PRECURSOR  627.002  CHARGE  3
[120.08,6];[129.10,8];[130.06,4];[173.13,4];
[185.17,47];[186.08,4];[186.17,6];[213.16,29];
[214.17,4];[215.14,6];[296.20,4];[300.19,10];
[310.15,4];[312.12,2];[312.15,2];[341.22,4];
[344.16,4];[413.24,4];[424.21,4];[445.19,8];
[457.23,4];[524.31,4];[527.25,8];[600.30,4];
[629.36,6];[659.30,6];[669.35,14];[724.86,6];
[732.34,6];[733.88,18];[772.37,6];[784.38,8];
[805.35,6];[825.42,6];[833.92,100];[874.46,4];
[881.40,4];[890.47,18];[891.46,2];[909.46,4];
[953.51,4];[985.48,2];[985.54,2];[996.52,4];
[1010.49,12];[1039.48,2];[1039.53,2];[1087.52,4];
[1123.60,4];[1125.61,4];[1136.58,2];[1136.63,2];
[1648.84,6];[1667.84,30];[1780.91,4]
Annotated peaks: 659.30: y(6) | 909.46: y(8) +HI | 1010.49: y(9) +T | 1123.60: y(10) +I | 669.35: y(12)^2 +DV | 733.88: y(13)^2 +E | 833.92: y(15)^2 +SL | 890.47: y(16)^2 +L | 213.16: b(2) +VL | 300.19: b(3) +S | 129.10: y(1)-H2O | 891.46: y(8)-H2O | 724.86: y(13)-H2O^2 | 1648.84: y(15)-H2O | 825.42: y(15)-NH3^2 | 524.31: b(5)-H2O | 185.17: a(2) | 215.14: int. IT
Suggested sequence: VLSLEDVITHINSHSSK (99%)
PTMs: none
Formula: C81H135N23O28
Monoisotopic mass: 1877.9847 Da
Matched intensity: 62%
Cleavages seen: 9 of 16
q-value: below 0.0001
Measured neutral mass: 1877.984 Da
Stretches of unproven order: D6-V7, H10-I11, N12-K17

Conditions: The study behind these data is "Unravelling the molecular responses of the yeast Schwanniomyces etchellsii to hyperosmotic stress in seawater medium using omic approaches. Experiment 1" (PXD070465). The sample: organism: Schwanniomyces etchellsii; strain: CECT 11406; material: yeast cells. Proteins were digested with trypsin. Data acquired on TripleTOF 6600+.